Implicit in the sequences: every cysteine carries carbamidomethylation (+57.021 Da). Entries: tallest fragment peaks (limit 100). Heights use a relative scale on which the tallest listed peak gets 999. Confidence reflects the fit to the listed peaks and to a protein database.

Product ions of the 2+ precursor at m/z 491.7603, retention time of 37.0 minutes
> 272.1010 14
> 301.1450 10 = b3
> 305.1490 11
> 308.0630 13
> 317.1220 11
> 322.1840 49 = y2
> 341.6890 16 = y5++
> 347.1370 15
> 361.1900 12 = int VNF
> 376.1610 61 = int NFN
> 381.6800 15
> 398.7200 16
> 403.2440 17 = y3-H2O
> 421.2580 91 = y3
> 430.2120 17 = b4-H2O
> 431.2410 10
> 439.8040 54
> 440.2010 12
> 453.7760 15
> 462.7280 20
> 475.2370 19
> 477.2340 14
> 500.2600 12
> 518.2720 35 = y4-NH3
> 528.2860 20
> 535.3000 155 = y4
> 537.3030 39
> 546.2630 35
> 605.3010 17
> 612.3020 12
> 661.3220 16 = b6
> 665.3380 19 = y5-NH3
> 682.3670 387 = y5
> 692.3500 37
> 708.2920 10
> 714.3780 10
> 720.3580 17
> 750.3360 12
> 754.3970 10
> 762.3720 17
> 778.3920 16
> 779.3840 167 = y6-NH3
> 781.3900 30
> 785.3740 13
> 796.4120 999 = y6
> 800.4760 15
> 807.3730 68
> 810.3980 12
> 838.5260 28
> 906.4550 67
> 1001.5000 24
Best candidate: SVNFNVFR
Confidence: secure
Precursor mass error: +2.9 ppm
Backbone bonds with an ion: 5 of 7
Source protein: RagB/SusD domain protein (Fjoh_0404, A5FMX2)
Protein positions: 56-63
Organism: Flavobacterium johnsoniae
Precursor neutral mass: 981.506 Da

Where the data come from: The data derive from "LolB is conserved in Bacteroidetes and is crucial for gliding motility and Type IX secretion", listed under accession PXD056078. Sample: Flavobacterium johnsoniae. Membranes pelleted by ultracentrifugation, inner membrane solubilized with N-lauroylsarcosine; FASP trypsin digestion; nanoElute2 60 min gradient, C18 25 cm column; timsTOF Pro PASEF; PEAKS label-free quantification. The peptides come from proteins digested with trypsin. Measurements were performed with timsTOF Pro as the instrument.